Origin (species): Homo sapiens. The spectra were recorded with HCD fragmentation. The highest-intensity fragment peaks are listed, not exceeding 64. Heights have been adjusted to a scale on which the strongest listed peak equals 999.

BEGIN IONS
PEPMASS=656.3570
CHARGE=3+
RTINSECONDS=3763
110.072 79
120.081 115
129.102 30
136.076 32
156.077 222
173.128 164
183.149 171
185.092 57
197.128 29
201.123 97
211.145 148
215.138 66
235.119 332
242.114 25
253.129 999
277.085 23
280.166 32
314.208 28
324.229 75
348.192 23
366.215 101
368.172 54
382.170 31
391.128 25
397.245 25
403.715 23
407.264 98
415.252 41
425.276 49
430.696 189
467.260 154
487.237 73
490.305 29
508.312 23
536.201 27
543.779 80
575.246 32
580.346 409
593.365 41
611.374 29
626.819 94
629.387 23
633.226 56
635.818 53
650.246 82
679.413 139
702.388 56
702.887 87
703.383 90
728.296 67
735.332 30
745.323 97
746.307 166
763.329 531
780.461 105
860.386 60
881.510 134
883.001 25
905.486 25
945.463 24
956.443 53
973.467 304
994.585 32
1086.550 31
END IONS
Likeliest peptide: TSAM[Oxidation]ENIPIITTVITLPH
How sure: almost certain, 99%
PTMs: oxidation on M4
Elemental formula: C87H147N21O28S
Calculated monoisotopic mass: 1966.0445 Da
Mass error: +2.4 ppm
Intensity explained: 76%
Peaks accounted for: Imm-H at 110.072 | y1+ at 156.077 | TV-CO internal at 173.128 | IP-CO internal at 183.149 | IT-H2O internal at 197.128 | TV internal at 201.123 | IP internal at 211.145 | IT internal at 215.138 | y2-H2O+ at 235.119 | b3-H2O+ at 242.114 | y2+ at 253.129 | M[Oxidation]E internal at 277.085 | TVI internal at 314.208 | IPI internal at 324.229 | y3+ at 366.215 | M[Oxidation]EN internal at 391.128 | ITTV internal at 415.252 | PIIT internal at 425.276 | y4+ at 467.260 | b5+ at 536.201 | y5+ at 580.346 | b6+ at 650.246 | y6+ at 679.413 | a7+ at 735.332 | b7-H2O+ at 745.323 | b7-NH3+ at 746.307 | b7+ at 763.329 | y7+ at 780.461 | b8+ at 860.386 | y8+ at 881.510 | b9-NH3+ at 956.443 | b9+ at 973.467 | y9+ at 994.585 | b10+ at 1086.550